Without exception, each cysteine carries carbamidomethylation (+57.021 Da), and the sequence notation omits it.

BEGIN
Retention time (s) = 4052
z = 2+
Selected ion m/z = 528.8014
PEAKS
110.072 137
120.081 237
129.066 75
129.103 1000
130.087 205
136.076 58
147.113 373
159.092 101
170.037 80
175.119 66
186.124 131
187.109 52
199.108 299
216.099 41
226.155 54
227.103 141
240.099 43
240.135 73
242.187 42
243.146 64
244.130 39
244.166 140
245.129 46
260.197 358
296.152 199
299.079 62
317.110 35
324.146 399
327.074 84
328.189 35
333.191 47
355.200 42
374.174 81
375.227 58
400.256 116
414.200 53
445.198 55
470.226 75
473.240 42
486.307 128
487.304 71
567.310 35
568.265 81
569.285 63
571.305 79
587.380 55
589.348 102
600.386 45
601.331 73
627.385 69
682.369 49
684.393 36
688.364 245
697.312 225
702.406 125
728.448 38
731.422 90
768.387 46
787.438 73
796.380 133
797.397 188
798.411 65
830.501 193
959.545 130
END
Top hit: PEKDVLDLK (99%)
Monoisotopic mass: 1055.5863 Da | Intensity explained: 41% | Cleavages seen: 7 of 8 | Taxon: Bombyx mori | Cleavage: one end was not made by the enzyme | Stretches of unproven order: V5-L6
Ions assigned: y(1)-H2O at 129.103; y(1) at 147.113; y(2) at 260.197; a(2) at 199.108; y(1)-NH3 at 130.087; y(7) at 830.501; b(2) at 227.103; y(8) at 959.545; y(6) at 702.406; b(4) at 470.226; y(3) at 375.227; y(5) at 587.380; y(2)-H2O at 242.187; b(3) at 355.200; y(6)-H2O at 684.393; internal DVL at 328.189

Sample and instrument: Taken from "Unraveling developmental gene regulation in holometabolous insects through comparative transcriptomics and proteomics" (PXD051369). Sample from Bombyx mori. Enzyme: trypsin. The instrument was Orbitrap Exploris 480, and the fragmentation method was HCD.